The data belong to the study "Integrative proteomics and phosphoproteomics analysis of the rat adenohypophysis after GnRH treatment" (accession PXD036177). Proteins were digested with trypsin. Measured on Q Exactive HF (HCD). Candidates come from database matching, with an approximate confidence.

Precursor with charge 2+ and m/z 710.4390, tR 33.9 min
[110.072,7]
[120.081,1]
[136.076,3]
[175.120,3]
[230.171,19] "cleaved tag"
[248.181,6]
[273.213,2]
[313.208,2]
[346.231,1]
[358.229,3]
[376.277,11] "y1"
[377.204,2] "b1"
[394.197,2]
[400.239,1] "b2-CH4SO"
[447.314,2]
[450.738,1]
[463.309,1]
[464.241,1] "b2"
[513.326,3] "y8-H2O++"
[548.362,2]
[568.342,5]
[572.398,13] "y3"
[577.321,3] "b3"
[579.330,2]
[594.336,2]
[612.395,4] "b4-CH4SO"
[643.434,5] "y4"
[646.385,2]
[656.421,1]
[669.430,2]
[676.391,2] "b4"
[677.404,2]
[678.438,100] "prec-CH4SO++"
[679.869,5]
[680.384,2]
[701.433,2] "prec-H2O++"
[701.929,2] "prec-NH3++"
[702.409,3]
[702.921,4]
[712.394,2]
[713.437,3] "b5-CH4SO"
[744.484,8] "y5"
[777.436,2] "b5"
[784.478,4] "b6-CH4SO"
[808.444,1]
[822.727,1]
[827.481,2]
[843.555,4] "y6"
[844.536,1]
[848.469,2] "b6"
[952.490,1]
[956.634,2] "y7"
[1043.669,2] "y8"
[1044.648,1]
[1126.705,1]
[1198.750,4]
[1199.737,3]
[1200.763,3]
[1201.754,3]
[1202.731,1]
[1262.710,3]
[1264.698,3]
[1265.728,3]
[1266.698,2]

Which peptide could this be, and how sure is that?
[+229.1629]-M[+15.9949]SLVTAPVK[+229.1629]
Posterior probability: 0.99

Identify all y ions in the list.
y1, y3, y4, y5, y6, y7 and y8.